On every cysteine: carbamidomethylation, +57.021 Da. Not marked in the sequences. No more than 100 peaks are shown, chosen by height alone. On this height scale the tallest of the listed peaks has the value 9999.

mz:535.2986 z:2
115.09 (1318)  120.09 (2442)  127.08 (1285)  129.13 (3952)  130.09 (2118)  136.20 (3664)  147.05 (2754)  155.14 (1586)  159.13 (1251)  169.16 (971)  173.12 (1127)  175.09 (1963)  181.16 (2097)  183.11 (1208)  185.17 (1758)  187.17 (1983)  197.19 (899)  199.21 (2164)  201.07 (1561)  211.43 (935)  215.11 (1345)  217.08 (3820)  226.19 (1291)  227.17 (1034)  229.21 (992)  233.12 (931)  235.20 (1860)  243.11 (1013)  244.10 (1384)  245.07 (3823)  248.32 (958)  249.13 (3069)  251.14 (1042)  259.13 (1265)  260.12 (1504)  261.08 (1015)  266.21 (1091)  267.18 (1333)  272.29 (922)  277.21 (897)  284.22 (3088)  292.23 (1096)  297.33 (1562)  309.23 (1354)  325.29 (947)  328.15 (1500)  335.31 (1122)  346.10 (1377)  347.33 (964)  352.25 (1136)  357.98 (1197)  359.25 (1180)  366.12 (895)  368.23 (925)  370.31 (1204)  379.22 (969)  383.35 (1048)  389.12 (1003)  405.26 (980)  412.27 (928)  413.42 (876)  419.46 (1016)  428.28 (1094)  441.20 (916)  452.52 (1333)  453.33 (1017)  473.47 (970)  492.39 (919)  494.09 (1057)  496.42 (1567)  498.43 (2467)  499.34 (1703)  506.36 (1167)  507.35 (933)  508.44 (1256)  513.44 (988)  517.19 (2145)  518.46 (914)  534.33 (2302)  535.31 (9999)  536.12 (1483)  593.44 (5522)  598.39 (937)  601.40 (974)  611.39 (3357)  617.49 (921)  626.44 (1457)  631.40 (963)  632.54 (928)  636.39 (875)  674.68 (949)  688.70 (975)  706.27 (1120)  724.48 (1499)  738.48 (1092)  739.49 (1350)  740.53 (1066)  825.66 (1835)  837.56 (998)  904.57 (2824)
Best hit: DETLLTLHK 0.99
Modified residues: none
Molecular formula: C47H80N12O16
Monoisotopic mass: 1068.5815 Da
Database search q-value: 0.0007
From protein: DNA-directed RNA polymerase subunit alpha (rpoA, P57566)
Residues: 96-104
Annotated peaks:
ion	m/z
y_1 +K	147.05
y_2 +H	284.22
y_4 +TL	498.43
y_5 +L	611.39
y_6 +L	724.48
y_7 +T	825.66
b_2 +DE	245.07
b_3 +T	346.10
y_1-18	129.13
y_2-18	266.21
y_3-18	379.22
b_3-18	328.15
b_4-18	441.20
a_2	217.08

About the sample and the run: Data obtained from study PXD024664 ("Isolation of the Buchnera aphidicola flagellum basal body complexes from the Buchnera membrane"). Sample from Buchnera aphidicola str. APS (Acyrthosiphon pisum). Conditions of this sample: strain: APS (symbiont of Acyrthosiphon pisum); material: Buchnera cells isolated from pea aphids; host: Acyrthosiphon pisum line LSR1, 4th instar. The peptides result from digestion with trypsin. Note that the instrument was Orbitrap Fusion. Fragment masses are of low resolution, good to about 0.5 m/z.